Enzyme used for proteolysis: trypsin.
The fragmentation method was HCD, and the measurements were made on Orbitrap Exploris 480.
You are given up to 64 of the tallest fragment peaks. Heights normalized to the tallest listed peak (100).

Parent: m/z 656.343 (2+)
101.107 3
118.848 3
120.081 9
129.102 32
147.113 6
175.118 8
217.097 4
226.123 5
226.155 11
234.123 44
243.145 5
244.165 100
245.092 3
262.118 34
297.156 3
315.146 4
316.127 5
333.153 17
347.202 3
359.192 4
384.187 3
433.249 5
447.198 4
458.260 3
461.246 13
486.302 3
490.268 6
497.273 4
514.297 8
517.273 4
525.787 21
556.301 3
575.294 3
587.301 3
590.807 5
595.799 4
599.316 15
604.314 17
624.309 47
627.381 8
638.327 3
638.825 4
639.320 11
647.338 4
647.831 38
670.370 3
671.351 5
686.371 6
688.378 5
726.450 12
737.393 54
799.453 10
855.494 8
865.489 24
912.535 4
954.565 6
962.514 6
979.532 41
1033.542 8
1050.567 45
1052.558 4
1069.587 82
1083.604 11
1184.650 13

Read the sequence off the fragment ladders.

Precursor m/z = 656.343, charge = 2+, neutral mass = 1310.671 Da.

Reading the y ions from the C-terminus, with water plus a proton (19.018) as the start:
y1 175.118: +156.100 = R
y3 347.202: +172.084 = possibly A + T (order not shown)
y4 461.246: +114.044 = N
y5 624.309: +163.063 = Y
y6 737.393: +113.084 = L/I
y7 865.489: +128.096 = K
y8 979.532: +114.043 = N
y9 1050.567: +71.035 = A
From the last y ion to the whole peptide (MH+): 261.11 = possibly F + N (order not shown)

Beginning at a proton (1.007), read the b ions from the N-terminus:
b2 262.118: +261.111 = possibly F + N (order not shown)
b3 333.153: +71.035 = A
b4 447.198: +114.045 = N
b5 575.294: +128.096 = K
b6 688.378: +113.084 = L/I

What the steps support is <gap 261.111>ANKLYN<gap 172.084>R; they leave the rest open. Each L may be isoleucine.

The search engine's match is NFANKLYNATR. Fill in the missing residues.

The gap of 261.111 is NF, calculated 261.111.
The gap of 172.084 is AT, calculated 172.085.
The peptide's calculated mass is 1310.673 Da.

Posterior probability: 0.99
Fragment annotation:
175.118: y1+
347.202: y3+
461.246: y4+
624.309: y5+
737.393: y6+
865.489: y7+
433.249: y7++
979.532: y8+
490.268: y8++
1050.567: y9+
525.787: y9++
599.316: y10++
262.118: b2+
333.153: b3+
447.198: b4+
575.294: b5+
688.378: b6+
1033.542: y9-NH3+
517.273: y9-NH3++
590.807: y10-NH3++
245.092: b2-NH3+
315.146: b3-H2O+
316.127: b3-NH3+
670.370: b6-H2O+
671.351: b6-NH3+
234.123: a2+
647.338: parent-H2O++
647.831: parent-NH3++
243.145: internal NK
101.107: immonium K
120.081: immonium F
Probably mixed in: KTGNILVEVDPK, charge 2, m/z 656.88; its peaks: y1+ 147.113, y2+ 244.165, y3+ 359.192, y4+ 458.260, b5+ 514.297, y5+ 587.301, b6+ 627.381, y6+ 686.371, b7+ 726.450, y7+ 799.453, b8+ 855.494, y8+ 912.535, b9+ 954.565, b10+ 1069.587, y10+ 1083.604, y11+ 1184.650